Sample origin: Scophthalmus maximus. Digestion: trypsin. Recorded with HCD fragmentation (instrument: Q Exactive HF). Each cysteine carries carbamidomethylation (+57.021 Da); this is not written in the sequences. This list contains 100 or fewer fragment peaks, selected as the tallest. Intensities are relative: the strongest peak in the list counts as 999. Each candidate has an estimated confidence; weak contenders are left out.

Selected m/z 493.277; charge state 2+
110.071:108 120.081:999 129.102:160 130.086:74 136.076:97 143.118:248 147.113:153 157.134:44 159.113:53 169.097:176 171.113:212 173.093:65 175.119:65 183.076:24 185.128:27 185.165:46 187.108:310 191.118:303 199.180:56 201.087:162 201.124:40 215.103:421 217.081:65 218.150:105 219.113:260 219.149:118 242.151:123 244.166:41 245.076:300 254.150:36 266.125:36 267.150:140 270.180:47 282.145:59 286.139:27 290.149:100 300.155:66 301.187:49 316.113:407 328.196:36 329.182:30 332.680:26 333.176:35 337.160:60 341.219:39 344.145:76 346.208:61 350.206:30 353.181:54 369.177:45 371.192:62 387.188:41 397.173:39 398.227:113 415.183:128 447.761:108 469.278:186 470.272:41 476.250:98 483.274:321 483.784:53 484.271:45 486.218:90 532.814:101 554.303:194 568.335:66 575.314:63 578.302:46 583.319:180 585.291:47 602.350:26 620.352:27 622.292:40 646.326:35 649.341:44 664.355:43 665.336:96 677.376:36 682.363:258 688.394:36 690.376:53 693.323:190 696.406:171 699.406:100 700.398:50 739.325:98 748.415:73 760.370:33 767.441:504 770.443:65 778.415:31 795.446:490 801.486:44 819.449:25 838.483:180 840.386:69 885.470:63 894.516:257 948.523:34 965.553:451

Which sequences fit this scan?
FAALNPAGPK, probability 0.99

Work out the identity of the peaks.
| m/z | ion |
|---|---|
| 120.081 | immonium F |
| 767.441 | y_8 |
| 191.118 | a_2 |
| 219.113 | b_2 |
| 469.278 | y_5 |
| 838.483 | y_9 |
| 583.319 | y_6 |
| 696.406 | y_7 |
| 129.102 | y_1-H2O |
| 147.113 | y_1 |
| 290.149 | b_3 |
| 130.086 | y_1-NH3 |
| 301.187 | y_3 |
| 484.271 | prec-H2O++ |
| 244.166 | y_2 |

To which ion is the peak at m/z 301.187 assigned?
The ion at m/z 301.187 is y_3, corresponding to the last 3 residues (GPK), charge 1+.

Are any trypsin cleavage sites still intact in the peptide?
No missed cleavages.

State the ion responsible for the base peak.
Assignment for m/z 120.081: immonium F, i.e. the immonium ion of phenylalanine.